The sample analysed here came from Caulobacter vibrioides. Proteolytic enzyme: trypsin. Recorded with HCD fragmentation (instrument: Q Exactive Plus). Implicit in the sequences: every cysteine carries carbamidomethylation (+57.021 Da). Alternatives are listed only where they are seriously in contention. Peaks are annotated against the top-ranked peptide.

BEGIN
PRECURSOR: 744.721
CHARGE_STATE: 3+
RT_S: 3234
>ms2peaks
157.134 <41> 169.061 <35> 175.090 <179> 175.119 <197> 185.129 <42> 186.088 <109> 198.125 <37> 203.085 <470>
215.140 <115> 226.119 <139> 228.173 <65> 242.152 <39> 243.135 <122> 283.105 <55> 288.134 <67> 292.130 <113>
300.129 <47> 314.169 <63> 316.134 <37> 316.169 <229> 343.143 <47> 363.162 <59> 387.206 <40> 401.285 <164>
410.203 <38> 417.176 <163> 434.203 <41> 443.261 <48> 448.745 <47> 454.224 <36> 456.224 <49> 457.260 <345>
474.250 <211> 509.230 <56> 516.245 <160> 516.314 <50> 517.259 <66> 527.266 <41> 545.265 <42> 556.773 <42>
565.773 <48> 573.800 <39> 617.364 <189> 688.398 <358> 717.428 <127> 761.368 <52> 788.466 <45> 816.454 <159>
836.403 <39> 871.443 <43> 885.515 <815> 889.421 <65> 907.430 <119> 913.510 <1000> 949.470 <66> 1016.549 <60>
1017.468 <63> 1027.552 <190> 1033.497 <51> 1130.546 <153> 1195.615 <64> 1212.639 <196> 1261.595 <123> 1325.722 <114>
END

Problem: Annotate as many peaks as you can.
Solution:
internal AL-CO: 157.13
a2: 175.09
y1: 175.12
internal AL: 185.13
internal GQ: 186.09
internal PQ-CO: 198.13
b2: 203.09
internal PQ: 226.12
internal AIG: 242.15
internal YQ: 292.13
internal GQN: 300.13
b3: 316.17
b4: 387.21
y3: 401.29
internal AYQA: 434.20
y8-NH3 2+: 448.75
b5-H2O: 456.22
y8 2+: 457.26
y4: 516.31
b6-H2O: 527.27
b6: 545.27
y5: 617.36
y6: 688.40
y7: 816.45
b8: 836.40
y16-NH3 2+: 871.44
b9-H2O: 889.42
b9: 907.43
y8: 913.51
y9: 1027.55
y11-NH3: 1195.62
y11: 1212.64
y12: 1325.72

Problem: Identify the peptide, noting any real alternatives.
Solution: MALASAYQAIGQNPQATDLIR (confidence 99%)

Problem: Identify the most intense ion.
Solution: Identity of m/z 913.510: y8 - the last 8 residues (PQATDLIR), charge 1+.